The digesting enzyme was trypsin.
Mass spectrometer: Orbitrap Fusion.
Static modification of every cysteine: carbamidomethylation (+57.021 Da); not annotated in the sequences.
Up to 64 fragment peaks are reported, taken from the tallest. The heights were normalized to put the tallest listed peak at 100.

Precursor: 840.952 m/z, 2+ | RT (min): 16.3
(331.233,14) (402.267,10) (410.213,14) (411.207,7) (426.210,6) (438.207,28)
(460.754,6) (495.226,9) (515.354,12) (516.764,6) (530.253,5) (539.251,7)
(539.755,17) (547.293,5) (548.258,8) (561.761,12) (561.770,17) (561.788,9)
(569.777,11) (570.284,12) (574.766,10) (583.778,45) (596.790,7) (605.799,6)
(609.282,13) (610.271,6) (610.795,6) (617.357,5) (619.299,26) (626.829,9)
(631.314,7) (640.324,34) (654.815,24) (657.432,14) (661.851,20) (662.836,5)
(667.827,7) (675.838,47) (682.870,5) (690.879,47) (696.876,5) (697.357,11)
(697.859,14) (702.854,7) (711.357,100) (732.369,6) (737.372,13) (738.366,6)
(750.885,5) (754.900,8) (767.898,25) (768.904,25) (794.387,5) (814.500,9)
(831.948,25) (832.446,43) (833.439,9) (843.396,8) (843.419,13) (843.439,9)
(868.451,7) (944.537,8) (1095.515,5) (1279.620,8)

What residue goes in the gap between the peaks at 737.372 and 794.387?
They sit 57.015 apart, and that matches glycine (G) (residue mass 57.021).

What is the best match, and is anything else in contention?
SGGVHGNKGTEAAIAAIK, very high

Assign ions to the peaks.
{"331.23": "y3", "402.27": "y4", "410.21": "a5", "438.21": "b5", "495.23": "b6", "515.35": "y5", "539.25": "b12-18^2", "539.76": "b12-17^2", "548.26": "b12^2", "574.77": "b13-18^2", "583.78": "b13^2", "631.31": "b14-18^2", "640.32": "b14^2", "657.43": "y7", "675.84": "b15^2", "690.88": "y14^2", "702.85": "b16-17^2", "711.36": "b16^2", "737.37": "b8", "767.90": "b17^2", "794.39": "b9", "831.95": "precursor-18^2", "832.45": "precursor-17^2", "944.54": "y10", "1095.52": "b12", "1279.62": "b14"}

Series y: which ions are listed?
y3, y4, y5, y7, y10 and y14.

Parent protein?
6,7-dimethyl-8-ribityllumazine synthase (ribH, A0AAC9GJR7, Flavobacterium anhuiense), residues 137 to 154.

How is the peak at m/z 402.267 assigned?
m/z 402.267 is y4: the last 4 residues (AAIK), charge 1+.